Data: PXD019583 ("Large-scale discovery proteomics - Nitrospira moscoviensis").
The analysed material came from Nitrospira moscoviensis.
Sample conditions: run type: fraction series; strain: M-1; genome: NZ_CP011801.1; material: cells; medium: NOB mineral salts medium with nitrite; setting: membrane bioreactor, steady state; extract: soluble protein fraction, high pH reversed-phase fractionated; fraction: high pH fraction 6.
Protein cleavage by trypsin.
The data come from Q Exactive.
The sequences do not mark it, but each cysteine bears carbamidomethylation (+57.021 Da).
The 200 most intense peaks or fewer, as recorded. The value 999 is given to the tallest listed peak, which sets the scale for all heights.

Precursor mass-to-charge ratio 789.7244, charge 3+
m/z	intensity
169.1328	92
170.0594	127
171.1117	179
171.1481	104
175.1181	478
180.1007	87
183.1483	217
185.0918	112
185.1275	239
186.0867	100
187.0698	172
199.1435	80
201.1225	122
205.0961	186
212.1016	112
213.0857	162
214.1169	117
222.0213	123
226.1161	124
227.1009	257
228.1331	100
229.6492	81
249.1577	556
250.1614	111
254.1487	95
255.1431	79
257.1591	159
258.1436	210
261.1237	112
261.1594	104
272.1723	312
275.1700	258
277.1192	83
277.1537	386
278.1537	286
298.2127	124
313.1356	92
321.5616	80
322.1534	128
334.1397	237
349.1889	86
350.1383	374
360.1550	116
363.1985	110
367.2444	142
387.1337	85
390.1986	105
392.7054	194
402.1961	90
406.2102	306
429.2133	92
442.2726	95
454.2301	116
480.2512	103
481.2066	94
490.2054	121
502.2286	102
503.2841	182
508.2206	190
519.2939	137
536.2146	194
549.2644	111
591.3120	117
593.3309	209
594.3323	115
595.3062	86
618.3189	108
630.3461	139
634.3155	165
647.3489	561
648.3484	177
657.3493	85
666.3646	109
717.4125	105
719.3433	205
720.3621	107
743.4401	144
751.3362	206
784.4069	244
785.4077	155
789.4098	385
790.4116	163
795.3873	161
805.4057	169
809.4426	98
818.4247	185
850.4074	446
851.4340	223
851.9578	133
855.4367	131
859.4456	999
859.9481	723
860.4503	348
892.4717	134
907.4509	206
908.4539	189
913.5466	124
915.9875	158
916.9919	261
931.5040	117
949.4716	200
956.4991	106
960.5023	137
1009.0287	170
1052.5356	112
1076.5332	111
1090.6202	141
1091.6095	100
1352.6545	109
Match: AVEPPDGILPDWQVVCEVSTR - 0.90
PTMs: only the fixed ones | Monoisotopic mass: 2366.1576 Da | Bonds covered: 9 of 20 | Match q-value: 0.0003 | Protein: Formate dehydrogenase, alpha subunit (fdsA, A0A0K2GHV6) | Measured neutral mass: 2366.151 Da
Peak labels:
mz,ion
175.1181,y1+ +R
363.1985,y3+ +ST
591.3120,y5+ +EV
751.3362,y6+ +C
850.4074,y7+ +V
949.4716,y8+ +V
851.4340,y14++
171.1117,b2+ +AV
892.4717,b9+
Likely co-fragmented peptide: ADYWMPLRPESDGALFLGAMK, charge 3, m/z 790.05; its peaks: b2+ 187.0698, y2+ 278.1537, y3+ 349.1889, y4+ 406.2102, y5+ 519.2939, b4+ 536.2146, y6+ 666.3646